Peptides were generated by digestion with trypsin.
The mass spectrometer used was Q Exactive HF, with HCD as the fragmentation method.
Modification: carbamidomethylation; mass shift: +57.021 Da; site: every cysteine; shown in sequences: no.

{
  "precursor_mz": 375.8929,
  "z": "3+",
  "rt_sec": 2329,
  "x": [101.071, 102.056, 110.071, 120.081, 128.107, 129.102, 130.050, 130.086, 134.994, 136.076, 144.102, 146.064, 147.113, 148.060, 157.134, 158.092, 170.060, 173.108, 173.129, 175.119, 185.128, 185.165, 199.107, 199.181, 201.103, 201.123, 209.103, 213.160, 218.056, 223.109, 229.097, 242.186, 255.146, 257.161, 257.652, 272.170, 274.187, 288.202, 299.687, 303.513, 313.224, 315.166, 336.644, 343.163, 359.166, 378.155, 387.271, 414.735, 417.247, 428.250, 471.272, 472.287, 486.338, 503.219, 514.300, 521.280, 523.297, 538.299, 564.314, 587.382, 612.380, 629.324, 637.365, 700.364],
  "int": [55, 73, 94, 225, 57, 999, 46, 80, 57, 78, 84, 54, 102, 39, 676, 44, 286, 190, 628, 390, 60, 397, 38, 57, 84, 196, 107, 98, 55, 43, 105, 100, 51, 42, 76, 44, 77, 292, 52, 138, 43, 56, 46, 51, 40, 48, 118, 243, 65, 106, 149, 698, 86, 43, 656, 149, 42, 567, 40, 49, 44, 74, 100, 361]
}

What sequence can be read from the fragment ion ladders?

Neutral mass 1124.657 Da (precursor m/z 375.8929, 3+).

y series (read from the C-terminus; start 19.018, water plus a proton):
y1 175.119: +156.101 = R
y2 288.202: +113.083 = L/I
y3 417.247: +129.045 = E
y4 514.300: +97.053 = P
y5 629.324: +115.024 = D
y6 700.364: +71.040 = A
MH+ - last y ion: 425.30 = an open gap

b series | from N-terminus | start H+ (1.007):
b2 185.128: +184.121 = tentatively A + L/I, order unknown
b 612.380: +427.252 = an open gap

Joining the ladders at b 185.128 and y 700.364: 241.18 = tentatively K + L/I, order unknown

What the steps support is <gap 184.121><gap 241.18>ADPELR; they leave the rest open. Leu and Ile weigh the same, so both are written L.

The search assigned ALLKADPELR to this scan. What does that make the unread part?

The gap of 184.121 is AL, calculated 184.121.
The gap of 241.18 is LK, calculated 241.179.
Its calculated mass is 1124.655 Da, and the precursor gives 1124.657.

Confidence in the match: very strong
Peak labels:
- y1, 175.12
- y2, 288.20
- y3, 417.25
- y4, 514.30
- y4 2+, 257.65
- y5, 629.32
- y5 2+, 315.17
- y6, 700.36
- y7 2+, 414.74
- y8 2+, 471.27
- b2, 185.13
- b6, 612.38
- y1-NH3, 158.09
- a2, 157.13
- LKA internal, 313.22
- LKAD internal, 428.25
- immonium E, 102.06